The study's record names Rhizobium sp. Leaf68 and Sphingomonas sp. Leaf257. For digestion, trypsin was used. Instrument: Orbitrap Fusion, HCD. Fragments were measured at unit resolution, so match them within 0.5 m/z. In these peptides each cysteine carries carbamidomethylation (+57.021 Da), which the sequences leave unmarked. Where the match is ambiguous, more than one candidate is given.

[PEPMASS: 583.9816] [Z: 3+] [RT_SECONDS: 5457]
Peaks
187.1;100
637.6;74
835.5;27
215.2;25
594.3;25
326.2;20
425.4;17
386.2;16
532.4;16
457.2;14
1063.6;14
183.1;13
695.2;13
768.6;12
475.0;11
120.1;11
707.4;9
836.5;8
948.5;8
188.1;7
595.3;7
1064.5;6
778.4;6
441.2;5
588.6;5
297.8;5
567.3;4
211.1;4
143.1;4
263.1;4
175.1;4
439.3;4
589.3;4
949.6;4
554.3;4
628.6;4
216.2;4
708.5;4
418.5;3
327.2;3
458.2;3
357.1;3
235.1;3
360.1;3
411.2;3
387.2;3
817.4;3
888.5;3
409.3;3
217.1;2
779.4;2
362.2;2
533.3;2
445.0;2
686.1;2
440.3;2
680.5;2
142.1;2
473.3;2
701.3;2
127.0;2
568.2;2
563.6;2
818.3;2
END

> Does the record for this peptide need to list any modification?
Modifications to report: none.

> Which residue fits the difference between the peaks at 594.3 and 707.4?
Subtraction gives 113.1, which matches the residue mass of leucine or isoleucine (L/I) (113.1).

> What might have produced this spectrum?
TLFDPIDLGAIHAPNR - 0.99

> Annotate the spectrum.
a_2 187.1; y_12²⁺ 637.6; y_8 835.5; b_2 215.2; y_5 594.3; y_12³⁺ 425.4; y_3 386.2; y_10²⁺ 532.4; y_4 457.2; y_10 1063.6; y_13²⁺ 695.2; y_14²⁺ 768.6; y_9²⁺ 475.0; imm F 120.1; y_6 707.4; y_8+i 836.5; y_9 948.5; y_5+i 595.3; y_10+i 1064.5; y_7 778.4; y_5²⁺ 297.8; y_1 175.1; y_4-H2O 439.3; y_9+i 949.6; y_6+i 708.5; y_8²⁺ 418.5; y_3+i 387.2; b_3 362.2

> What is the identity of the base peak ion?
The signal at m/z 187.1 corresponds to a_2, namely the first 2 residues (TL), charge 1+, minus CO.

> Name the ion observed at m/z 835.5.
mz=835.5; ion=y_8; description=the last 8 residues (GAIHAPNR), charge 1+